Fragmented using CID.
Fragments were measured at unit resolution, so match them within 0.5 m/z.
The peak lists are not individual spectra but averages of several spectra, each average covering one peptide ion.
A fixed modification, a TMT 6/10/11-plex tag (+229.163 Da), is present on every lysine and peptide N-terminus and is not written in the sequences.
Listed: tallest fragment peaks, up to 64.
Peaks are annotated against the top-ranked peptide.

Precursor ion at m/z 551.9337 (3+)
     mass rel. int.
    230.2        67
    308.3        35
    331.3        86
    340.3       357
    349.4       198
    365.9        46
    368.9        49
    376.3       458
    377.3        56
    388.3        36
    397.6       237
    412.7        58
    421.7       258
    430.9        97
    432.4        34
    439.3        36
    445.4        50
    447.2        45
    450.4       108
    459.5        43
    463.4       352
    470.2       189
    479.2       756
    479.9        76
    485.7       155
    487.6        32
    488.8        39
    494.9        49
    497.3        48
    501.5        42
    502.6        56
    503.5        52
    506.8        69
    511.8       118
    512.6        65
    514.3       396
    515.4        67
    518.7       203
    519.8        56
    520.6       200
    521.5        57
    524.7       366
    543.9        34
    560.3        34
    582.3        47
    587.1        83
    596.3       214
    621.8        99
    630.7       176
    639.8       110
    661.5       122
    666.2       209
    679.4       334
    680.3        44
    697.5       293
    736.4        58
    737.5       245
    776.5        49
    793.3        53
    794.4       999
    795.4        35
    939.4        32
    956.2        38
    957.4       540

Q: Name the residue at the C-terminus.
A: Lysine (K).

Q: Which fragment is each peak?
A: y4++ 349.4, y1 376.3, y1 isotope 377.3, b6++ 397.6, y5++ 430.9, b2 432.4, y2-H2O 445.4, y6-H2O++ 450.4, y6++ 459.5, y2 463.4, b7-H2O++ 470.2, b7++ 479.2, y7++ 494.9, b9++ 596.3, b10++ 639.8, b4 666.2, y4-H2O 679.4, y4-H2O isotope 680.3, y4 697.5, b5 737.5, b6 794.4, b6 isotope 795.4, b7 957.4

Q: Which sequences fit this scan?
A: DSSM[Oxidation]AGYM[Oxidation]SSK
Chance of being right: 0.99

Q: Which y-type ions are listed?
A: y1, y2, y4, y5, y6 and y7.

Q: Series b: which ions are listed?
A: b2, b4, b5, b6, b7, b9 and b10.

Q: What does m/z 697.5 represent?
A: m/z 697.5 is y4: the last 4 residues (MSSK), charge 1+.